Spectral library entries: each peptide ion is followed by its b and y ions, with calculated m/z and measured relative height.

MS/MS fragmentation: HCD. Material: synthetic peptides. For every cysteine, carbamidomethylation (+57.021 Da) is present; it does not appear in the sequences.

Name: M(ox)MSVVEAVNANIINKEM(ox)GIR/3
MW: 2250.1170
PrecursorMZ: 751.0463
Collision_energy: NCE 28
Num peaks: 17
175.119 10 y1
279.083 58 b2
366.115 22 b3
465.184 5 b4
564.252 3 b5
621.302 4 y5
694.869 16 y12^2+
744.404 15 y13^2+
779.922 30 y14^2+
844.443 69 y15^2+
863.440 14 y7
893.978 90 y16^2+
943.512 43 y17^2+
976.524 15 y8
987.028 100 y18^2+
1052.548 6 y19^2+
1203.651 5 y10

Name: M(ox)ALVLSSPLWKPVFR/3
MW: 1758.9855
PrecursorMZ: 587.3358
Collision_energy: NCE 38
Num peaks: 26
175.119 15 y1
219.080 50 b2
259.658 1 y4^2+
322.187 5 y2
323.705 2 y5^2+
332.164 49 b3
416.745 4 y6^2+
421.256 3 y3
431.232 5 b4
473.287 5 y7^2+
518.309 100 y4
521.813 35 y8^2+
544.316 1 b5
565.329 11 y9^2+
608.846 8 y10^2+
646.404 46 y5
665.388 8 y11^2+
714.922 3 y12^2+
832.483 53 y6
945.567 16 y7
1042.620 44 y8
1129.652 12 y9
1216.684 25 y10
1329.768 7 y11
1339.744 1 b12
1438.813 1 b13

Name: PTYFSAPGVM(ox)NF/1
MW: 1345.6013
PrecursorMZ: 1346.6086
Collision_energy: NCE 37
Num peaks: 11
166.086 30 y1
199.108 87 b2
280.129 32 y2
362.171 59 b3
427.165 55 y3
509.239 16 b4
526.233 4 y4
596.271 12 b5
667.309 8 b6
680.307 100 y6
751.344 7 y7

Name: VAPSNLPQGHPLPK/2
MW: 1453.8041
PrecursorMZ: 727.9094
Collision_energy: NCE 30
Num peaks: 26
147.113 3 y1
171.113 7 b2
244.166 36 y2
268.166 1 b3
355.198 1 b4
357.250 1 y3
437.251 3 y8^2+
454.302 18 y4
469.241 1 b5
493.793 1 y9^2+
550.814 3 y10^2+
582.325 9 b6
591.361 2 y5
594.330 4 y11^2+
642.857 100 y12^2+
648.383 5 y6
678.375 12 y13^2+
679.377 3 b7
776.441 2 y7
873.494 98 y8
986.578 9 y9
1001.516 3 b10
1100.621 8 y10
1187.653 7 y11
1211.653 5 b12
1284.706 9 y12

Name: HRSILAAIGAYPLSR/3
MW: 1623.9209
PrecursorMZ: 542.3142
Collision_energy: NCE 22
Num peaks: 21
236.648 5 y4^2+
262.151 5 y2
318.179 9 y5^2+
339.706 10 b6^2+
375.224 65 b7^2+
382.208 4 y7^2+
431.767 72 b8^2+
438.751 12 y8^2+
460.277 46 b9^2+
472.288 46 y4
495.796 54 b10^2+
577.327 25 b11^2+
635.351 26 y5
678.405 5 b6
682.396 21 b13^2+
706.388 24 y6
749.442 49 b7
763.410 100 y7
862.526 9 b8
876.494 5 y8
990.584 6 b10

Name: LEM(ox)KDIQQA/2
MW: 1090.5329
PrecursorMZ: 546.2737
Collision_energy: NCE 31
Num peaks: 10
218.114 59 y2
243.134 100 b2
346.172 11 y3
390.169 17 b3
437.721 27 b7^2+
633.291 67 b5
702.378 18 y6
746.375 51 b6
849.413 43 y7
874.434 57 b7

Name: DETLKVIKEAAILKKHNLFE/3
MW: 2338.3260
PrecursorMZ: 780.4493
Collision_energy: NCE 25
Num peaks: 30
148.060 52 y1
245.077 49 b2
295.129 100 y2
346.124 64 b3
459.209 31 b4
514.798 13 y8^2+
522.256 15 y4
564.319 15 b10^2+
599.838 16 b11^2+
606.859 17 y10^2+
642.377 40 y11^2+
656.380 36 b12^2+
659.315 48 y5
686.372 52 b6
706.898 46 y12^2+
712.922 22 b13^2+
776.969 38 b14^2+
787.410 51 y6
799.456 45 b7
827.488 40 y14^2+
841.017 50 b15^2+
877.022 80 y15^2+
915.505 43 y7
927.551 16 b8
941.070 77 y16^2+
966.568 22 b17^2+
997.612 21 y17^2+
1023.109 76 b18^2+
1028.589 45 y8
1048.135 19 y18^2+

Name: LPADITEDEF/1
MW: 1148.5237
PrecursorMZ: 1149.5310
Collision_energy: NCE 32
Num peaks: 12
166.086 3 y1
211.144 13 b2
282.181 7 b3
397.208 100 b4
410.156 1 y3
510.292 15 b5
611.340 5 b6
640.246 1 y5
740.383 4 b7
855.409 9 b8
984.452 3 b9
1036.447 2 y9

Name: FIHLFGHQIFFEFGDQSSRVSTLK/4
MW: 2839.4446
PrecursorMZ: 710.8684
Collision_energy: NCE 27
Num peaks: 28
147.113 37 y1
260.197 9 y2
261.160 25 b2
398.219 21 b3
426.729 7 b7^2+
490.759 87 b8^2+
503.288 13 y9^2+
547.301 35 b9^2+
555.286 10 b13^3+
589.312 9 y11^2+
620.835 9 b10^2+
662.846 26 y12^2+
694.369 17 b11^2+
727.368 22 y13^2+
728.367 15 y19^3+
758.890 11 b12^2+
777.390 9 y20^3+
800.902 41 y14^2+
815.085 15 y21^3+
832.425 9 b13^2+
852.452 27 b7
860.771 9 y22^3+
861.092 100 b22^3+
874.436 61 y15^2+
930.978 18 y16^2+
980.510 10 b8
1177.617 19 y11
1324.686 8 y12

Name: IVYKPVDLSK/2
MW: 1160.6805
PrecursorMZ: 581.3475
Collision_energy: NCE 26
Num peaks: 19
147.113 14 y1
213.160 40 b2
234.145 16 y2
347.229 19 y3
376.223 8 b3
393.740 3 y7^2+
462.256 4 y4
475.271 52 y8^2+
504.318 3 b4
524.805 32 y9^2+
561.324 2 y5
658.377 98 y6
700.439 2 b6
786.472 29 y7
815.466 16 b7
928.550 11 b8
949.535 100 y8
1015.582 7 b9
1048.604 10 y9

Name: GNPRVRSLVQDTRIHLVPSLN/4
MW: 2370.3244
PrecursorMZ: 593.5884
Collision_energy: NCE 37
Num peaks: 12
133.061 100 y1
246.145 6 y2
430.230 4 y4
577.324 29 b15^3+
611.836 29 b11^2+
615.018 33 b16^3+
642.382 8 y6
648.041 32 b17^3+
680.392 17 b18^3+
680.395 17 b6
709.403 33 b19^3+
971.558 4 b17^2+